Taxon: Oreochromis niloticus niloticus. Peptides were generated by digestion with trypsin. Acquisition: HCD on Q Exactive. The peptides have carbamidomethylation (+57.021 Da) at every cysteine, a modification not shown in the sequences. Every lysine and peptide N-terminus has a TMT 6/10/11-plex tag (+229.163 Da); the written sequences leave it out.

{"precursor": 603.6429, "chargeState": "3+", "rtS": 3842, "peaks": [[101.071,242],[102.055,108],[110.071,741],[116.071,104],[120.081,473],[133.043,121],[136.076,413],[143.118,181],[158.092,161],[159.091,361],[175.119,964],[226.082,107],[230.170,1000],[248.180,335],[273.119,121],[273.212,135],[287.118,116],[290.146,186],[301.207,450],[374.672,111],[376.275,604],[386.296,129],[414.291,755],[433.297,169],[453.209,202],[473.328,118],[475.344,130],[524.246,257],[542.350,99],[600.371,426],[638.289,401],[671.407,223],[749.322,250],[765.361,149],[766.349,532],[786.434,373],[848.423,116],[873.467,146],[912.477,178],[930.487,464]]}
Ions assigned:
175.119: y1
290.146: y2
453.209: y3
524.246: y4
638.289: y5
766.349: y6
301.207: b1
414.291: b2
600.371: b3
671.407: b4
786.434: b5
873.467: b6
930.487: b7
158.092: y1-NH3
273.119: y2-NH3
749.322: y6-NH3
374.672: y6-H2O^2
912.477: b7-H2O
273.212: a1
386.296: a2
101.071: imm(Q)
136.076: imm(Y)
159.091: imm(W)
230.170: tag ion
Call: ALWADSGIQNAYDR
P(correct): 0.99
Matched intensity: 70%; Cleavages seen: 13 of 13; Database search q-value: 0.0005; Organism: Oreochromis niloticus; Precursor neutral mass: 1807.907 Da; Order taken from the database: none